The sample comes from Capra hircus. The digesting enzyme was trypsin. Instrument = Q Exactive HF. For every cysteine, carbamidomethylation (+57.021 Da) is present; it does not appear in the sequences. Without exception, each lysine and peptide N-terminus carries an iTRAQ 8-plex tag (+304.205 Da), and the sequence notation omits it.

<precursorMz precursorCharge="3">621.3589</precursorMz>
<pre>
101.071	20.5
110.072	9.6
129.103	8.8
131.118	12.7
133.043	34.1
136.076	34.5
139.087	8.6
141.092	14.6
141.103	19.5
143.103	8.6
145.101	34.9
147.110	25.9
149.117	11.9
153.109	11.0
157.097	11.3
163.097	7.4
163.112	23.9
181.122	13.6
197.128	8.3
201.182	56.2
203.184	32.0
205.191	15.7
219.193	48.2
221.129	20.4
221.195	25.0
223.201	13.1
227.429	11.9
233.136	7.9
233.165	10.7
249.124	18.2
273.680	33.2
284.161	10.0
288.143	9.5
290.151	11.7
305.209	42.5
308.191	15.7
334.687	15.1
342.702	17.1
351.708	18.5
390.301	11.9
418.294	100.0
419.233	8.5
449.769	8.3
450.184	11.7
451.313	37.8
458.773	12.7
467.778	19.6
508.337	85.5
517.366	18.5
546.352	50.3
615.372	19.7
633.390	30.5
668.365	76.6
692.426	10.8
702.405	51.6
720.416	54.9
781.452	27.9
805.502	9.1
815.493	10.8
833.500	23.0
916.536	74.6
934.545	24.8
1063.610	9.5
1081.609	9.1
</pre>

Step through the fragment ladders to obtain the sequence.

The precursor appears at m/z 621.3589 with charge 3+; its neutral mass is 1861.055 Da.

y fragments, read from the C-terminus, starting with one water and one proton (19.018):
y1 451.313: +432.295 = K(+304.21)
y2 508.337: +57.024 = G
y3 668.365: +160.028 = C(+57.02)
y4 781.452: +113.087 = L/I
From: last y ion; to: whole peptide (MH+); difference: 1080.61 = a gap, left open

b series, N-terminal end first, starting from the mass of a proton (1.007):
b1 418.294: +417.287 = L/I with the terminal +304.21
b2 546.352: +128.058 = Q
b3 633.390: +87.038 = S
b4 720.416: +87.026 = S
b5 833.500: +113.084 = L/I
b6 934.545: +101.045 = T
b7 1081.609: +147.064 = F

The peptide matched here is IQSSITFLCGK; its mass is calculated as 1861.059 Da. These steps cannot tell L from I.

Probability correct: 99%
Fragment annotation:
101.071 → Imm-Q
133.043 → Imm-C(cam)
221.129 → int. TF-CO
249.124 → int. TF
305.209 → intact tag
334.687 → y3++
390.301 → a1+
418.294 → b1+
451.313 → y1+
508.337 → y2+
546.352 → b2+
615.372 → b3-H2O+
633.390 → b3+
668.365 → y3+
692.426 → a4+
702.405 → b4-H2O+
720.416 → b4+
781.452 → y4+
805.502 → a5+
815.493 → b5-H2O+
833.500 → b5+
916.536 → b6-H2O+
934.545 → b6+
1063.610 → b7-H2O+
1081.609 → b7+